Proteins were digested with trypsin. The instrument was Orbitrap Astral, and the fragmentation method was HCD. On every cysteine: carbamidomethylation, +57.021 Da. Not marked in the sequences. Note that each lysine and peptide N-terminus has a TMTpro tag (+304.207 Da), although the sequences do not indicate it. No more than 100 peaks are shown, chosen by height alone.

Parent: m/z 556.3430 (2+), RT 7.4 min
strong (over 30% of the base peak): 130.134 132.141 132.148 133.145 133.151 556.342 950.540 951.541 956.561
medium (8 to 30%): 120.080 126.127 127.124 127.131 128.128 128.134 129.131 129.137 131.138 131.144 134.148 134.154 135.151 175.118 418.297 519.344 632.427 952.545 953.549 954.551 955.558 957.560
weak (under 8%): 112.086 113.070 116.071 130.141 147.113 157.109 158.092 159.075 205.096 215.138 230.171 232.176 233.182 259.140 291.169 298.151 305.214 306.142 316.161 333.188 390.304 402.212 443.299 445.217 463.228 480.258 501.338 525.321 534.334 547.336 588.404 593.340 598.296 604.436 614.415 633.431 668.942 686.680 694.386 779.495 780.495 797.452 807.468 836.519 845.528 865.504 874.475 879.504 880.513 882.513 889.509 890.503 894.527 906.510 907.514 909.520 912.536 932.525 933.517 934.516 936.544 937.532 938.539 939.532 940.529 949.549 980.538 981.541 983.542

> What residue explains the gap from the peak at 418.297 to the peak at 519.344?
The spacing comes out at 101.047. That corresponds to threonine (T), residue mass 101.048.

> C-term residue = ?
R (arginine).

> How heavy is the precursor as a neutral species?
First m/z − 1.00728, then × 2: 1110.671 Da.

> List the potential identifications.
ITIFGTR - 99%

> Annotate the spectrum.
  112.086 imm(R-17)
  120.080 imm(F)
  126.127 reporter
  127.124 reporter
  127.131 reporter
  128.128 reporter
  128.134 reporter
  129.131 reporter
  129.137 reporter
  130.134 reporter
  130.141 reporter
  131.138 reporter
  131.144 reporter
  132.141 reporter
  132.148 reporter
  133.145 reporter
  133.151 reporter
  134.148 reporter
  134.154 reporter
  135.151 reporter
  157.109 y1-18
  158.092 y1-17
  175.118 y1
  259.140 y2-17
  305.214 intact tag
  306.142 internal FGT
  316.161 y3-17
  333.188 y3
  390.304 a1
  418.297 b1
  463.228 y4-17
  480.258 y4
  501.338 b2-18
  519.344 b2
  547.336 precursor-18^2
  556.342 precursor^2
  593.340 y5
  604.436 a3
  614.415 b3-18
  632.427 b3
  633.431 b3 13C
  694.386 y6
  779.495 b4
  780.495 b4 13C
  836.519 b5

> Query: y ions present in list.
y1, y3, y4, y5 and y6.

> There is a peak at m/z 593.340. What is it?
Ion y5 is the peak at m/z 593.340: the last 5 residues (IFGTR), charge 1+.

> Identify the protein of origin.
Annexin A5 (ANXA5, P08758), residues 195 to 201.